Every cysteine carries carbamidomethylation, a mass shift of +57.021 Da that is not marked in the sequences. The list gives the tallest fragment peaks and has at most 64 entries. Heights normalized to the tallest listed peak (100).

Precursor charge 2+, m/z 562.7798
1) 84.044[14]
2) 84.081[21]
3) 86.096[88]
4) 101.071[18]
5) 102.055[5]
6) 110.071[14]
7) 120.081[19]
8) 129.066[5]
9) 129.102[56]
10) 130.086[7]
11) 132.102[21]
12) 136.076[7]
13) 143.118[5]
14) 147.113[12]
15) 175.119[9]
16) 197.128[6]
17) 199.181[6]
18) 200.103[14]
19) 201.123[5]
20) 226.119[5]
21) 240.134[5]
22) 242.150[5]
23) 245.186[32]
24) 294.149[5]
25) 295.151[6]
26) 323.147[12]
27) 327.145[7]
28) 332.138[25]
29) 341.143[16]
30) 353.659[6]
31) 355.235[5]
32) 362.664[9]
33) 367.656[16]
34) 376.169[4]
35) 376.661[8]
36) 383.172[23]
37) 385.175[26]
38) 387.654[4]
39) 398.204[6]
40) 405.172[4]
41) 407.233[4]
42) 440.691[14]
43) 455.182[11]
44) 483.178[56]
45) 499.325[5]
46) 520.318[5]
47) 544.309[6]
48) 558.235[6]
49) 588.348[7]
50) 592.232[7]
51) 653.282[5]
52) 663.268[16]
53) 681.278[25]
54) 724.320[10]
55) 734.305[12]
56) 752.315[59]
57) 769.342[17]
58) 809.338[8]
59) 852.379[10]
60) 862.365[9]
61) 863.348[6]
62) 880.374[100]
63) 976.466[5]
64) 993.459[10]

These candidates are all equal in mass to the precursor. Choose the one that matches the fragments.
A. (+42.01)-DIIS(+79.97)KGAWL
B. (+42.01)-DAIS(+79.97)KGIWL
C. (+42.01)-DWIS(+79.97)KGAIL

C
Count the b and y ions that match: 2 for A, 2 for B and 9 for C.

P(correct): 0.85
Fragment annotation: 132.102 y1; 245.186 y2; 752.315 b5; 376.661 b5^2; 809.338 b6; 405.172 b6^2; 880.374 b7; 440.691 b7^2; 993.459 b8; 355.235 y4-H2O; 734.305 b5-H2O; 367.656 b5-H2O^2; 862.365 b7-H2O; 863.348 b7-NH3; 724.320 a5; 852.379 a7; 242.150 int(GAI); 84.081 imm K-NH3; 86.096 imm L/I